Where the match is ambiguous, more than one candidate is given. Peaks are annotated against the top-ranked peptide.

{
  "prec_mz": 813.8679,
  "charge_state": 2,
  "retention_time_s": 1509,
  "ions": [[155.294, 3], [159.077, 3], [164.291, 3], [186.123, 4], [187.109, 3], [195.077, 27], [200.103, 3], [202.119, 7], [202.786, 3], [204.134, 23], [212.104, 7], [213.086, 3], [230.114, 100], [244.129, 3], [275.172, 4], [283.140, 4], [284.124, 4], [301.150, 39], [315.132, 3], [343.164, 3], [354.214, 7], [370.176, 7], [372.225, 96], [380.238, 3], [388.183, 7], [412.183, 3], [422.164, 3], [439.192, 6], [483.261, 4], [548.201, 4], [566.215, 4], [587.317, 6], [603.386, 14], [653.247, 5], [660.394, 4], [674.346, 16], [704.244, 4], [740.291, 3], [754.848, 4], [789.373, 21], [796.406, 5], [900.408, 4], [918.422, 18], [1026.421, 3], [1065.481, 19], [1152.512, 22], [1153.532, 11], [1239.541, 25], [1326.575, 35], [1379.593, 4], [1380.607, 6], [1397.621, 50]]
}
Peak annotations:
204.134,y2
275.172,y3
372.225,y4
587.317,y6
674.346,y7
789.373,y8
918.422,y9
1065.481,y10
1152.512,y11
1239.541,y12
1326.575,y13
1397.621,y14
230.114,b2
301.150,b3
388.183,b4
186.123,y2-H2O
187.109,y2-NH3
354.214,y4-H2O
483.261,y5-NH3
900.408,y9-H2O
1379.593,y14-H2O
1380.607,y14-NH3
212.104,b2-H2O
213.086,b2-NH3
283.140,b3-H2O
284.124,b3-NH3
370.176,b4-H2O
202.119,a2
159.077,AS internal
200.103,QA internal
Interpretation: TQASSSFQ[+0.9840]DSSQPAGK
Confidence: very high
Modifications: deamidation on Q8; Elemental formula: C66H103N19O29; Mass error: +2.7 ppm; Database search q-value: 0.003; Protein: 28S rRNA (cytosine(4447)-C(5))-methyltransferase (NOP2, P46087); Organism: Homo sapiens; Measured neutral mass: 1625.721 Da; Residues the ladder does not order: T1-Q2, S11-Q12, G15-K16

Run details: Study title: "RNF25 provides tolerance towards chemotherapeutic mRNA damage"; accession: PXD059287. organism=Homo sapiens. Conditions of this sample: strain: HAP1; material: cells; dose: 5 µM; time: 4 hours; extract: diGly (ubiquitin remnant) peptide enrichment. The digestion used trypsin. MS instrument: Q Exactive Plus | fragmentation: HCD.